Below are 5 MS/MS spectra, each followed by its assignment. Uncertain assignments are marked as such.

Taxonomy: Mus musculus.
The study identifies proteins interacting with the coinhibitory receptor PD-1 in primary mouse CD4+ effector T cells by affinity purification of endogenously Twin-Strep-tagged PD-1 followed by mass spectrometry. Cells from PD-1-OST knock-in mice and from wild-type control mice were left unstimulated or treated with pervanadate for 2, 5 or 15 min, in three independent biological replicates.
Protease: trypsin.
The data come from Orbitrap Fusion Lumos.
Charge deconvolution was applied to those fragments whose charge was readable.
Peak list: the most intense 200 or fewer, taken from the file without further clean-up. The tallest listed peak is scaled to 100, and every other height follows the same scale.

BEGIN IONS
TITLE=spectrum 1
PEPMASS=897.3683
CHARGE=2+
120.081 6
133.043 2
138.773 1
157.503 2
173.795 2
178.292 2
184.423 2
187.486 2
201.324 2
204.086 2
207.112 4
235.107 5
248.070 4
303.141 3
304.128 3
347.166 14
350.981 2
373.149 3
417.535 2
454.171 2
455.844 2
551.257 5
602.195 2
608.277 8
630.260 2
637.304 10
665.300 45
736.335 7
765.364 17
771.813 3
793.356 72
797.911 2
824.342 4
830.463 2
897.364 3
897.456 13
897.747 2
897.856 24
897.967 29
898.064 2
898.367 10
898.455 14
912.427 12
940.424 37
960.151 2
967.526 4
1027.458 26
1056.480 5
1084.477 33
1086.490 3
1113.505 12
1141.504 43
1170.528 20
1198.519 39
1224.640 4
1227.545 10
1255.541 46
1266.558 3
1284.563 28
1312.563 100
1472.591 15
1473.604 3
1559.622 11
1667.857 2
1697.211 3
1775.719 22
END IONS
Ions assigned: 1312.563 is y16, 793.356 is y9, 1255.541 is y15, 665.300 is y7, 1141.504 is y13, 1198.519 is y14, 940.424 is y10, 1084.477 is y12, 1027.458 is y11, 1472.591 is y17, 347.166 is y3, 1559.622 is y18, 608.277 is y6, 736.335 is y8, 120.081 is Imm-F, 235.107 is b2, 551.257 is y5, 207.112 is a2, 248.070 is SC(cam) internal, 897.364 is prec++, 1473.604 is y17 isotope, 304.128 is b3-H2O, 133.043 is Imm-C(cam)
Sequence: FSSC(cam)GGGGGSFGAGGGFGS(fo)R
P(correct): 0.85
Other contenders: -

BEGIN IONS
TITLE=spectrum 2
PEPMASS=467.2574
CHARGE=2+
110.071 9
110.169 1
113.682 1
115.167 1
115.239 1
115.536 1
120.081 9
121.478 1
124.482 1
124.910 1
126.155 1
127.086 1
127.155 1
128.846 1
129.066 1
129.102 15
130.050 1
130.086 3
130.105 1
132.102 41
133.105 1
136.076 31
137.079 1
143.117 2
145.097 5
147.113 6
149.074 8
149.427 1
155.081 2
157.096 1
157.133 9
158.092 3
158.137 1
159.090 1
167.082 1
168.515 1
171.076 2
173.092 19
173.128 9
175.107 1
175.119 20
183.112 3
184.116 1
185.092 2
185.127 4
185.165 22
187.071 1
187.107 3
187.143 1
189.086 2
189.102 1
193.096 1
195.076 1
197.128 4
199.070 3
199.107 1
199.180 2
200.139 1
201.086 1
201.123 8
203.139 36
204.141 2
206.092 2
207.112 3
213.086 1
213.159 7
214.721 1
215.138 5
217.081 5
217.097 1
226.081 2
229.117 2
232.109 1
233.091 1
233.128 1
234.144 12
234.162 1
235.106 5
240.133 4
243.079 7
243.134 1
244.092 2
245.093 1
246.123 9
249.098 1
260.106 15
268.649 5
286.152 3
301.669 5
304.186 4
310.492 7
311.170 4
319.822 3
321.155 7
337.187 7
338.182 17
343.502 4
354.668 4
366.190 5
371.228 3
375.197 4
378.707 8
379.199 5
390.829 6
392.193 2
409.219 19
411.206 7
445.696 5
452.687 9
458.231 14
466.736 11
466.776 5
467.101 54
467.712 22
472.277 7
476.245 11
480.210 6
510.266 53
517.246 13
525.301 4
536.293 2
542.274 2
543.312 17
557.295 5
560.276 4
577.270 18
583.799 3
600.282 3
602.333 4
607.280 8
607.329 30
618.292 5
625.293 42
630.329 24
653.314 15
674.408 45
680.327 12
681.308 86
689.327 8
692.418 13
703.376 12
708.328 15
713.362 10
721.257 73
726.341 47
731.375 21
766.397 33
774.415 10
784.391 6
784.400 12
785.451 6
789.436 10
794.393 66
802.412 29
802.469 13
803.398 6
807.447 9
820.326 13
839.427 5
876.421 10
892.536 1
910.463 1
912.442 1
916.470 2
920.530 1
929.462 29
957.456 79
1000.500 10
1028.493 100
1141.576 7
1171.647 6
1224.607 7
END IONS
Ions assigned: 674.408 is y6, 132.102 is y1, 203.139 is y2, 802.412 is b7, 630.329 is b5, 731.375 is b6, 260.106 is b2, 802.469 is y7, 517.246 is b4, 703.376 is a6, 784.400 is b7-H2O, 713.362 is b6-H2O, 774.415 is a7, 243.079 is b2-NH3, 366.190 is b6++, 602.333 is a5, 185.127 is y2-H2O, 304.186 is y3, 204.141 is y2 isotope, 133.105 is y1 isotope, 232.109 is a2
Sequence: MQKEITAL
P(correct): 0.99
Other contenders: -

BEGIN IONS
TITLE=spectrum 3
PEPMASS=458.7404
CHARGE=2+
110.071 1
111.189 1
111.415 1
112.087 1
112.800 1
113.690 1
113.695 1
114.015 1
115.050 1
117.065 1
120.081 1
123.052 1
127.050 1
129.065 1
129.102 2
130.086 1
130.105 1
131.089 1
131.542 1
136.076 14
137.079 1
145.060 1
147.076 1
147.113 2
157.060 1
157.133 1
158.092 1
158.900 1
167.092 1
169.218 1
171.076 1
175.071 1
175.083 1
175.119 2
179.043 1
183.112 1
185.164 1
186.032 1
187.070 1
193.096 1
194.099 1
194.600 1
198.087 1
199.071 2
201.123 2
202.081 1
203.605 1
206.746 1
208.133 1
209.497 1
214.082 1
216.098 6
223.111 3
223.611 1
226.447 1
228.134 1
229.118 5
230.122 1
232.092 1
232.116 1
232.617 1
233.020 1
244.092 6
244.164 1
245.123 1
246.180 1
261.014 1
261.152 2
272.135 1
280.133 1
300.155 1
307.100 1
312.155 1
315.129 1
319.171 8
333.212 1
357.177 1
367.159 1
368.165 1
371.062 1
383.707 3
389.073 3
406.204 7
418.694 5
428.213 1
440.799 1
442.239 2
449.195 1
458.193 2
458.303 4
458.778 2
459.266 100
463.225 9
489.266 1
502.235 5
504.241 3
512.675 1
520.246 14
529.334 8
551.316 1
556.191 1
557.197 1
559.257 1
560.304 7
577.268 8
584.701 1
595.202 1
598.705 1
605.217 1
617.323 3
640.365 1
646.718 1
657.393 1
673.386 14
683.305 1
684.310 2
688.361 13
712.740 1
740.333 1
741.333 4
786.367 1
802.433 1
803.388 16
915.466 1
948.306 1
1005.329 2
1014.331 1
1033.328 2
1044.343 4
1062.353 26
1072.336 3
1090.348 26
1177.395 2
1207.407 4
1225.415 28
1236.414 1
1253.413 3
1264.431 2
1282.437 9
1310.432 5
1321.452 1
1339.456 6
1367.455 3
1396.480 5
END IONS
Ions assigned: 803.388 is y7, 688.361 is y6, 229.118 is b2, 504.241 is y4, 617.323 is y5, 201.123 is a2, 261.152 is y2, 147.113 is y1, 129.102 is y1-H2O, 300.155 is b3, 130.086 is y1-NH3, 786.367 is y7-NH3, 230.122 is b2 isotope, 131.089 is y1-NH3 isotope, 130.105 is y1-H2O isotope
Sequence: IDALNENK
P(correct): 0.80
Other contenders: -

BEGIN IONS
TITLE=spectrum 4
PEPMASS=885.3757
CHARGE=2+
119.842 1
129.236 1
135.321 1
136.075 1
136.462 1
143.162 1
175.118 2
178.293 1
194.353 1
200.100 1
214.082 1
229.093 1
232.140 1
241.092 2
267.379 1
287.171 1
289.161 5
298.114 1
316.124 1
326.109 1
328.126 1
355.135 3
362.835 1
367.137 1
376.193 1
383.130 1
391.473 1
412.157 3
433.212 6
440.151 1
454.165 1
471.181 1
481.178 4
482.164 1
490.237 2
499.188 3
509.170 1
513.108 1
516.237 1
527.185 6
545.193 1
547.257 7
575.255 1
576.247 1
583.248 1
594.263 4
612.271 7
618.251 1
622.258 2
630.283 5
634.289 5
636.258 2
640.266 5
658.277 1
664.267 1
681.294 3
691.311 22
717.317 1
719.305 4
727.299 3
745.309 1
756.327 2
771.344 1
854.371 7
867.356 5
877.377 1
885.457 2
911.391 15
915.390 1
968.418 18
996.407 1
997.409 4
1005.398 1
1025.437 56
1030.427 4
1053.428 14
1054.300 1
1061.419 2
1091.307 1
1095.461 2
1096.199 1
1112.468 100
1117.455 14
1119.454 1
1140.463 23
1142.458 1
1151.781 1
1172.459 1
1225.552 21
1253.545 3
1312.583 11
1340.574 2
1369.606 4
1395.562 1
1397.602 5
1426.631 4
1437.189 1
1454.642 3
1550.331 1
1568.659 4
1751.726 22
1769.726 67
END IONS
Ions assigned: 1112.468 is y14, 1025.437 is y13, 691.311 is y9, 1225.552 is y15, 968.418 is y12, 911.391 is y11, 854.371 is y10, 547.257 is y7, 433.212 is y5, 527.185 is b8-H2O, 634.289 is y8, 630.283 is a9, 640.266 is b9-H2O, 289.161 is y3, 1397.602 is y17, 719.305 is y18-NH3++, 1568.659 is y20, 727.299 is b10-H2O, 355.135 is b6-H2O, 412.157 is b7-H2O, 1340.574 is y16, 490.237 is y6, 241.092 is b4-H2O, 1061.419 is b14-H2O, 756.327 is y19++, 175.118 is y1, 232.140 is y2, 376.193 is y4, 545.193 is b8, 298.114 is b5-H2O, 745.309 is b10, 658.277 is b9, 136.075 is Imm-Y, 717.317 is a10, 316.124 is b5, 229.093 is GGGG internal
Sequence: GGSGGGGS(fo)ISGGGYGSGGGSGGR
P(correct): 0.50
Other contenders: -

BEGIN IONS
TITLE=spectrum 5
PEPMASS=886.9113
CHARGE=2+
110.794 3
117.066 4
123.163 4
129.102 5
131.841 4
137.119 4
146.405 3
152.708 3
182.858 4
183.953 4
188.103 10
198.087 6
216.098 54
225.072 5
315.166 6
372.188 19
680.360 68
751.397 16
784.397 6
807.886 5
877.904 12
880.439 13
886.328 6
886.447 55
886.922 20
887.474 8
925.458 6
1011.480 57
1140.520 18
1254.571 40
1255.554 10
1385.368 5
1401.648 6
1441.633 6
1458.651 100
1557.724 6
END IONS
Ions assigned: 1458.651 is y13, 680.360 is y6, 1011.480 is y9, 216.098 is b2, 1254.571 is y11, 372.188 is b4, 1140.520 is y10, 751.397 is y7, 880.439 is y8, 877.904 is prec-H2O++, 188.103 is a2, 1557.724 is y14, 315.166 is b3, 198.087 is b2-H2O, 1441.633 is y13-NH3, 129.102 is y1-H2O, 117.066 is a1
Sequence: (cam)-SAVGFNEMEAPTTAYK
P(correct): 0.65
Other contenders: -